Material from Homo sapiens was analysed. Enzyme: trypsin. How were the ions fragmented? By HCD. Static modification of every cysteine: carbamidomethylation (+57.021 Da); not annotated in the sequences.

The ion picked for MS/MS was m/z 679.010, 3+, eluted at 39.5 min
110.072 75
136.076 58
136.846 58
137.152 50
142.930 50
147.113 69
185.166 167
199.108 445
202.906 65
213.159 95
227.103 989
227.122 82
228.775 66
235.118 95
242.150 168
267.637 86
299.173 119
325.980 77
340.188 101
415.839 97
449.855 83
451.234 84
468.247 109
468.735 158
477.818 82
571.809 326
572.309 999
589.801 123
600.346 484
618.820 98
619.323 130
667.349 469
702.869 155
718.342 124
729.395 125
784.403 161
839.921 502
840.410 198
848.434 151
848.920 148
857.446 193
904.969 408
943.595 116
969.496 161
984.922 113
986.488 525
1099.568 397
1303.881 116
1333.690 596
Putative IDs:
- PEIQYAPHLEQEPTNLR 0.90
Modifications: none | Elemental formula: C90H139N25O29 | Share of listed intensity explained: 70% | Backbone bonds with an ion: 12 of 16 | Protein: Transmembrane protein 59 (TMEM59, Q9BXS4) | Protein positions: 184-200 | Organism: Homo sapiens | Observed mass: 2034.008 Da
Interpreted peaks:
ion	m/z
y5	600.346
y6	729.395
y7	857.446
y8	986.488
y9	1099.568
y10(2+)	618.820
y11	1333.690
y11(2+)	667.349
y12(2+)	702.869
y13(2+)	784.403
y14(2+)	848.434
y15(2+)	904.969
y16(2+)	969.496
b2	227.103
b3	340.188
b4	468.247
b8(2+)	468.735
b10(2+)	589.801
b12(2+)	718.342
y7-NH3	840.410
y14-NH3(2+)	839.921
a2	199.108
int(PH)	235.118
int(IQ)	242.150
Imm-H	110.072
Imm-Y	136.076
y10(2+) M+1	619.323